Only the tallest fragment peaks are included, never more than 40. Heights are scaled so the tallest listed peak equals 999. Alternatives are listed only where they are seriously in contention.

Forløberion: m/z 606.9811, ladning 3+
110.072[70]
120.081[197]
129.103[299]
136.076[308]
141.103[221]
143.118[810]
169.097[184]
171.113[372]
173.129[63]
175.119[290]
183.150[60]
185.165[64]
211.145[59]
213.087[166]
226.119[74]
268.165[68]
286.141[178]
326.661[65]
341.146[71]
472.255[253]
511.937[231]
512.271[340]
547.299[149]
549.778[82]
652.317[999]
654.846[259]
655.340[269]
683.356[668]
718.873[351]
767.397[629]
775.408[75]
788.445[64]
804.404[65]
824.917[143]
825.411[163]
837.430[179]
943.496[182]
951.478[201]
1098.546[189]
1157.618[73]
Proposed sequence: GLDPAGPLFNGKPHQDR [99%]
PTMs: none
Explained intensity: 81%
Source protein: Lipase member H (LIPH, Q8WWY8)
Protein's organism: Homo sapiens
Precursor neutral mass: 1817.921 Da
Order not fixed by the main ion series: G1-L2, P7-L8, G11-K12, P13-D16
Interpreted peaks:
- y1, 175.119
- y5, 652.317
- y5^2+, 326.661
- y7, 837.430
- y8, 951.478
- y9, 1098.546
- y9^2+, 549.778
- y11^2+, 654.846
- y12^2+, 683.356
- y13^2+, 718.873
- y14^2+, 767.397
- y14^3+, 511.937
- y15^2+, 824.917
- b2, 171.113
- b3, 286.141
- a2, 143.118
- internal-PA-CO, 141.103
- internal-PA, 169.097
- internal-PL-CO, 183.150
- internal-PL, 211.145
- internal-DP, 213.087
- internal-PAG, 226.119
- internal-GPL, 268.165
- internal-DPAG, 341.146
- internal-PLFN, 472.255
- immonium H, 110.072
- immonium F, 120.081
- y14^3+ isotope, 512.271

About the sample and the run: Taxon: Homo sapiens. The data were collected using HCD fragmentation.